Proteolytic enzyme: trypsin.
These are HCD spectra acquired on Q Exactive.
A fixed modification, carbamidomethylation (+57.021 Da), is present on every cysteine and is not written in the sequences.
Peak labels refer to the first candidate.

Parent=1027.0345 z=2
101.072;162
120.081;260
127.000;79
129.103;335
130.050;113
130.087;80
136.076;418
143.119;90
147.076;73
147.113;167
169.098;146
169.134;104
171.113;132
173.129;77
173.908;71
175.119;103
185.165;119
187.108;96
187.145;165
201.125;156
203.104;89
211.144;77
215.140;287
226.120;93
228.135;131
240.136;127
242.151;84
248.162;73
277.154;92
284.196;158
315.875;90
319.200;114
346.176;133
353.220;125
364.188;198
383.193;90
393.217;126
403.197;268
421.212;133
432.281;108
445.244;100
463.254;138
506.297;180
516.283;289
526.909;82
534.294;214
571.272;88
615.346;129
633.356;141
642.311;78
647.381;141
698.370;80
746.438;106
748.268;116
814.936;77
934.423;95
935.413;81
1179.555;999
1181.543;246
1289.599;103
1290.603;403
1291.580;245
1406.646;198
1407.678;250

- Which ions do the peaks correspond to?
  147.113: y(1) +K
248.162: y(2) +T
319.200: y(3) +A
432.281: y(4) +I
1179.555: y(11)
171.113: b(2) +IG
284.196: b(3) +L
534.294: b(5) +SY
647.381: b(6) +L
746.438: b(7) +V
129.103: y(1)-H2O
130.087: y(1)-NH3
1289.599: y(12)-H2O
1290.603: y(12)-NH3
353.220: b(4)-H2O
516.283: b(5)-H2O
143.119: a(2)
506.297: a(5)
346.176: LSY-H2O internal
364.188: LSY internal
421.212: GLSY internal
463.254: SYLV internal
101.072: imm Q
120.081: imm F
136.076: imm Y

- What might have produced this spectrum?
  IGLSYLVQPGDDFSEIATK
Estimated confidence: 0.90
Lower-ranked matches: none

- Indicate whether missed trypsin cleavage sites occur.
  Missed cleavages: none.

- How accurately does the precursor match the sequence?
  Taking 1027.0280 as the calculated m/z, the error equals +6.3 ppm.